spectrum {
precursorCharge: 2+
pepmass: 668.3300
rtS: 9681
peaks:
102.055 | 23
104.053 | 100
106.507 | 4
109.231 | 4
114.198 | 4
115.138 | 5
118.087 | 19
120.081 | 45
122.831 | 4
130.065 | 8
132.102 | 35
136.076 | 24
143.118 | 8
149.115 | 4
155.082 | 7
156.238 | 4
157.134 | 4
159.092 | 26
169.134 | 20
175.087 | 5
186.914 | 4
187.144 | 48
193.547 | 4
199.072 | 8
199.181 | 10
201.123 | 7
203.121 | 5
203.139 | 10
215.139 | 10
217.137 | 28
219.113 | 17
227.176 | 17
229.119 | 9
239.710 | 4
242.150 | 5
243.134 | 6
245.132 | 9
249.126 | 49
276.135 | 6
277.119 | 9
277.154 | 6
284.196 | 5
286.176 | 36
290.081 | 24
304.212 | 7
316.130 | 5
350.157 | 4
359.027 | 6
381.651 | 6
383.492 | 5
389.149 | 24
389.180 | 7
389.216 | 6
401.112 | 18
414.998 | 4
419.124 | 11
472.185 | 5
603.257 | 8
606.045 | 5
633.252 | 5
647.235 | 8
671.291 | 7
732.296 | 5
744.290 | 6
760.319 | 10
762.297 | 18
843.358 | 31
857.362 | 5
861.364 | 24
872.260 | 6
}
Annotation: 118.09 = y1, 249.13 = y2, 215.14 = b2, 633.25 = b5, 762.30 = b6, 861.36 = b7, 744.29 = b6-H2O, 843.36 = b7-H2O, 187.14 = a2, 389.15 = internal C(cam)EV, 401.11 = internal EEC(cam)-H2O, 419.12 = internal EEC(cam), 102.06 = immonium E, 104.05 = immonium M
Leading candidate: TIEEC(cam)EVILMV
Match probability: 99%
Molecular formula: C57H98N12O20S2
Monoisotopic mass: 1334.6462 Da
Intensity explained: 41%
Bonds covered: 6 of 10
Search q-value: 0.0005
From protein: Heterogeneous nuclear ribonucleoprotein U-like protein 2 (HNRNPUL2, Q1KMD3)
Location: 448-458
Organism: Homo sapiens
Cleavage: one end was not made by the enzyme
Residues the ladder does not order: T1-I2, E3-C5

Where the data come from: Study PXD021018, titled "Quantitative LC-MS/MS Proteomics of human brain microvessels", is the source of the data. Origin (species): Homo sapiens. Experimental condition: material: brain microvessels; extract: tryptic peptides (FASP). Digested with trypsin. MS/MS on Q Exactive HF, fragmentation by HCD.